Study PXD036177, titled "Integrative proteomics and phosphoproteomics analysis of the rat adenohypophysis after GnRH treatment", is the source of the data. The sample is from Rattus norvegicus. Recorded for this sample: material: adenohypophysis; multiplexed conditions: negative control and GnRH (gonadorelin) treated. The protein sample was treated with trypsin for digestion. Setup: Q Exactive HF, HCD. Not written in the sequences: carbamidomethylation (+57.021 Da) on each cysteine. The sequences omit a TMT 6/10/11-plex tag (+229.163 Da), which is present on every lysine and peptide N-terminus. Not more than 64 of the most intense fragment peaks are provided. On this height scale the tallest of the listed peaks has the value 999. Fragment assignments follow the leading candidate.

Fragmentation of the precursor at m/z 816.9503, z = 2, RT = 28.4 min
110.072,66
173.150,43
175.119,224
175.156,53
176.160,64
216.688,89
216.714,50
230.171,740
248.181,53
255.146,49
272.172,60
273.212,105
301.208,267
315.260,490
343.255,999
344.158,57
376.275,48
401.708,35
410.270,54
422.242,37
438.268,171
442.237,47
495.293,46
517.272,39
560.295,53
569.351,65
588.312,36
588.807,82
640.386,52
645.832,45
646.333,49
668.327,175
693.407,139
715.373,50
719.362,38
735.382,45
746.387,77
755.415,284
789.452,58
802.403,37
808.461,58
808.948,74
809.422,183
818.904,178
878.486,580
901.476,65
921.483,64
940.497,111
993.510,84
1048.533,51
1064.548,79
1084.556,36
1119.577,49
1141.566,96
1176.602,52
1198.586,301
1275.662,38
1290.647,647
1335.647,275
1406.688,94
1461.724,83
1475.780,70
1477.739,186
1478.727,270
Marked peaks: 175.12 -> y1+, 272.17 -> y2+, 693.41 -> y6+, 878.49 -> y8+, 993.51 -> y9+, 1064.55 -> y10+, 1290.65 -> y12+, 645.83 -> y12++, 343.26 -> b1+, 569.35 -> b3+, 640.39 -> b4+, 755.42 -> b5+, 940.50 -> b7+, 255.15 -> y2-NH3+, 315.26 -> a1+, 422.24 -> internal-QPPV, 230.17 -> cleaved tag, 646.33 -> y12++ isotope
First choice: IPEAN[+0.9840]GQPPVQPR [very high]
PTMs: deamidation on N5
Calculated mass: 1631.8834 Da
From protein: Solute carrier family 38 member 10 (Slc38a10, E9PT23)
Protein positions: 575-587
Protein's organism: Rattus norvegicus
Order not fixed by the main ion series: P2-E3, G6-Q7, P8-Q11